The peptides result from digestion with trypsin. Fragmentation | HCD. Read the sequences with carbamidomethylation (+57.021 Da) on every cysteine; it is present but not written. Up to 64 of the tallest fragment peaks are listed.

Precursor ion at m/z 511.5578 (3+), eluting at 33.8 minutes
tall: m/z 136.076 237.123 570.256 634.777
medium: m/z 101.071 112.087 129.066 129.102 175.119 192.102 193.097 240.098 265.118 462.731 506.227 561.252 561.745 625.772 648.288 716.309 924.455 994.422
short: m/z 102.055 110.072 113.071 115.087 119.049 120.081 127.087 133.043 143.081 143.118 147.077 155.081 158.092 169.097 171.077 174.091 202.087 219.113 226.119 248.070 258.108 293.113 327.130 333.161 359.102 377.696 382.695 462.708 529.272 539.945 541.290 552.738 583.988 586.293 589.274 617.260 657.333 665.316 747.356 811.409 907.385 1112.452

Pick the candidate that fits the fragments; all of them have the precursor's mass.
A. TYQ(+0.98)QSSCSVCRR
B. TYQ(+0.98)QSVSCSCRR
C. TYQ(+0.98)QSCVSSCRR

C, i.e. TYQ(+0.98)QSCVSSCRR. In terms of matched b and y ions, the counts are 7 for A, 7 for B and 10 for C.

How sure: secure, 98%
Identified fragments:
237.123 a2
634.777 y10(2+)
136.076 imm Y
570.256 y9(2+)
625.772 y10-H2O(2+)
506.227 y8(2+)
175.119 y1
265.118 b2
561.745 y9-NH3(2+)
648.288 y5-NH3
716.309 y11(2+)
101.071 imm Q
561.252 y4-NH3
112.087 imm R-NH3
994.422 y8-NH3
747.356 y6-NH3
258.108 Q(+0.98)Q internal
333.161 y5(2+)
248.070 SC internal
462.708 y7(2+)
907.385 y7-NH3
133.043 imm C(cam)
158.092 y1-NH3
293.113 YQ(+0.98) internal
382.695 y6(2+)
665.316 y5